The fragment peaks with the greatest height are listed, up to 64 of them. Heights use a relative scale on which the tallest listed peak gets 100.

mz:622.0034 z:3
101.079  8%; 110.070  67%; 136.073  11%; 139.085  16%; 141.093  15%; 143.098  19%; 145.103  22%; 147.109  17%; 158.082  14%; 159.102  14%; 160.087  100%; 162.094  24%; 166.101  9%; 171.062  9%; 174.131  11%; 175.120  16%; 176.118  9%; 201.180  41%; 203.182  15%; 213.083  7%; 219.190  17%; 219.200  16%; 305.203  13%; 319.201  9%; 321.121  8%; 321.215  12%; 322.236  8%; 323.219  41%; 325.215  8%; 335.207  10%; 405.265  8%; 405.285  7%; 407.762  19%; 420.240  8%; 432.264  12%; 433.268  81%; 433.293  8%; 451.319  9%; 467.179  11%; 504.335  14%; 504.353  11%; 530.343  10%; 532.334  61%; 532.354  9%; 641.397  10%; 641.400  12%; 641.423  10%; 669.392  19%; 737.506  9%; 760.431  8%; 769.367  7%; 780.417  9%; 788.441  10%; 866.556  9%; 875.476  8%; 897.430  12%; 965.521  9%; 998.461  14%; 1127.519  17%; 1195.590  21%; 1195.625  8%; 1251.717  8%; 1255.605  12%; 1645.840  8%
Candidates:
#1 (+304.21)-K(+304.21)ETGASSFLC(+57.02)R	90%
Mods: an iTRAQ 8-plex tag on the N-terminus, an iTRAQ 8-plex tag on K1 and carbamidomethylation on C10
Formula: C66[13C]14H134N22[15N]2O24S
Explained intensity: 9%
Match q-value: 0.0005
Explained peaks:
y1	175.120
b1	737.506
y6	769.367
b2	866.556
y8	897.430
y9	998.461
y10	1127.519
b7-H2O	1251.717

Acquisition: Biological source: Mus musculus. The proteins were cleaved with trypsin. The peptides were measured on TripleTOF 5600.